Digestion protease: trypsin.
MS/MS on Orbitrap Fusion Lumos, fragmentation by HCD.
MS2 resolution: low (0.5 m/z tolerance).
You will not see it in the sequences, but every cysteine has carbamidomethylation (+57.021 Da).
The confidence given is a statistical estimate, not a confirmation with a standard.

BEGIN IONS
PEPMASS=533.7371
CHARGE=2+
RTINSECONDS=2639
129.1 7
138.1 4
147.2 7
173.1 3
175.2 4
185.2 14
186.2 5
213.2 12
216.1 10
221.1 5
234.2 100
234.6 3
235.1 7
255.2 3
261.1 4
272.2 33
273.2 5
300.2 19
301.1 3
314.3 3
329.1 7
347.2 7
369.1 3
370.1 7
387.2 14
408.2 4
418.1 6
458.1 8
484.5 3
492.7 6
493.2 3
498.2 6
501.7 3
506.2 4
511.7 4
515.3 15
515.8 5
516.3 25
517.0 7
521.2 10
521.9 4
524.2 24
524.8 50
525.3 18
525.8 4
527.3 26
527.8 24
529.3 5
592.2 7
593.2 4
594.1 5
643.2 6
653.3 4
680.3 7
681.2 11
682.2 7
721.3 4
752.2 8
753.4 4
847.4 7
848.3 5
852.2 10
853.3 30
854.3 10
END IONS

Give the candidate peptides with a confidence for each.
QGCEALM(ox)NK (confidence 0.99)

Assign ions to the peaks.
147.2 y1, 408.2 y3, 521.2 y4, 592.2 y5, 721.3 y6, 129.1 y1-H2O, 329.1 b3-NH3, 458.1 b4-NH3, 529.3 b5-NH3, 524.8 precursor-H2O(2+)

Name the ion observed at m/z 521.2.
The peak at m/z 521.2 is assigned to y4, which represents the last 4 residues (LMNK), charge 1+.

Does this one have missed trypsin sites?
No missed cleavages.

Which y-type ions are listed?
y1, y3, y4, y5 and y6.